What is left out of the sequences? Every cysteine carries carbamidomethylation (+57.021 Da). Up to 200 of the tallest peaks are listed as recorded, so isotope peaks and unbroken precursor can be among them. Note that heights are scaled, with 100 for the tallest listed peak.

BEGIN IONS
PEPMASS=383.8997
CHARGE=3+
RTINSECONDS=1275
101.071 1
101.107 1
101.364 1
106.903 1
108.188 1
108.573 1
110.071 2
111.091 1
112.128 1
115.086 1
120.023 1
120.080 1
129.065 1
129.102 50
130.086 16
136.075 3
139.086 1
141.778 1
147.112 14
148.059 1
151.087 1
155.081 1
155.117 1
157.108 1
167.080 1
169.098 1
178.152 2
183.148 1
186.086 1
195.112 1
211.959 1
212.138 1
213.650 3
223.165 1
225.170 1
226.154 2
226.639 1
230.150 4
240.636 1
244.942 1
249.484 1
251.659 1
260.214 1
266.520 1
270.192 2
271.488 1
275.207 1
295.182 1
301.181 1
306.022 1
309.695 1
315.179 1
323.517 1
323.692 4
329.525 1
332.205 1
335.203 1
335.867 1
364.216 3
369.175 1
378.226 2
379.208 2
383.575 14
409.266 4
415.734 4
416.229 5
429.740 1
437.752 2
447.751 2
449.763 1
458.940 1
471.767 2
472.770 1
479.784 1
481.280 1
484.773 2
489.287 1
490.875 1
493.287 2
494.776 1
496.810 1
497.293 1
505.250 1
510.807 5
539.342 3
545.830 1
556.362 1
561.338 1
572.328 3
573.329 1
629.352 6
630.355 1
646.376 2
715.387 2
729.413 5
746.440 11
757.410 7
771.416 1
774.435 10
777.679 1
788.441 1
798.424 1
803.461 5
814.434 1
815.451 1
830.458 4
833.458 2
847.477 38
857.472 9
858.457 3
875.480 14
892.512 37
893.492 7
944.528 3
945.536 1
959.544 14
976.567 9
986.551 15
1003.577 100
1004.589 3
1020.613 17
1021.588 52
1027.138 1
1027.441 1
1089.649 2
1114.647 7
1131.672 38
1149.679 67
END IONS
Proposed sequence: RIRYGQTKK
Match probability: 0.99
Modified residues: none | Monoisotopic mass: 1148.6778 Da | Precursor error: -0.5 ppm | Bonds covered: 8 of 8 | Organism: Homo sapiens | Measured neutral mass: 1148.677 Da | Order not shown by the fragments: none
Peak identities: 147.112 y_1 | 275.207 y_2 | 561.338 y_5 | 497.293 y_8(2+) | 270.192 b_2 | 213.650 b_3(2+) | 295.182 b_4(2+) | 646.376 b_5 | 323.692 b_5(2+) | 774.435 b_6 | 875.480 b_7 | 1003.577 b_8 | 129.102 y_1-18 | 130.086 y_1-17 | 409.266 b_3-17 | 572.328 b_4-17 | 629.352 b_5-17 | 315.179 b_5-17(2+) | 757.410 b_6-17 | 379.208 b_6-17(2+) | 857.472 b_7-18 | 858.457 b_7-17 | 986.551 b_8-17 | 493.287 b_8-18(2+) | 746.440 a_6 | 378.226 parent-17(3+) | 1149.679 parent | 505.250 internal-RYGQ | 101.071 imm. Q | 101.107 imm. K | 136.075 imm. Y | 573.329 b_4-17+i | 630.355 b_5-17+i | 1004.589 b_8+i

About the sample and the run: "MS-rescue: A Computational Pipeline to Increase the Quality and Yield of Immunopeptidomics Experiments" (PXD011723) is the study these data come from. The biological material was derived from Homo sapiens. These peptides were analyzed without prior protease digestion. Measurements were performed with Orbitrap Fusion Lumos as the instrument.